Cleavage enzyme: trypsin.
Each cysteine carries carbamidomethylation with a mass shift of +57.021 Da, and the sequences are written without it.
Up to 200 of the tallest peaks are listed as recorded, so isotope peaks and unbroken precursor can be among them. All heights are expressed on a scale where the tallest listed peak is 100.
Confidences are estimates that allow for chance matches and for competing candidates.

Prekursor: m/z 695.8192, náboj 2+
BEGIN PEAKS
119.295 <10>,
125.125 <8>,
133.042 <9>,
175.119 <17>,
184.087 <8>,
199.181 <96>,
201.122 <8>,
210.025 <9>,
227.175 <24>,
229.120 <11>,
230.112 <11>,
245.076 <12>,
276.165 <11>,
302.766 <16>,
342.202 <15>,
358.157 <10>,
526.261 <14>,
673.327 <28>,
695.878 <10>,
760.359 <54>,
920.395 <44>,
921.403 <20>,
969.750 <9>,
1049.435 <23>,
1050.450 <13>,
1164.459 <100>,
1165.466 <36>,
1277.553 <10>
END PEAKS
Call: LLDECSFSYTR
Estimated probability: 0.99
PTMs: only the fixed ones; Formula: C60H91N15O21S; Bond coverage: 9 of 10; Precursor neutral mass: 1389.624 Da; Order not shown by the fragments: S8-Y9
Peak annotations: [(175.119, "y1"), (276.165, "y2"), (526.261, "y4"), (673.327, "y5"), (760.359, "y6"), (920.395, "y7"), (1049.435, "y8"), (1164.459, "y9"), (1277.553, "y10"), (227.175, "b2"), (342.202, "b3"), (199.181, "a2"), (201.122, "int LD-CO"), (229.120, "int LD"), (245.076, "int DE"), (133.042, "imm. C(cam)"), (921.403, "y7 M+1"), (1165.466, "y9 M+1")]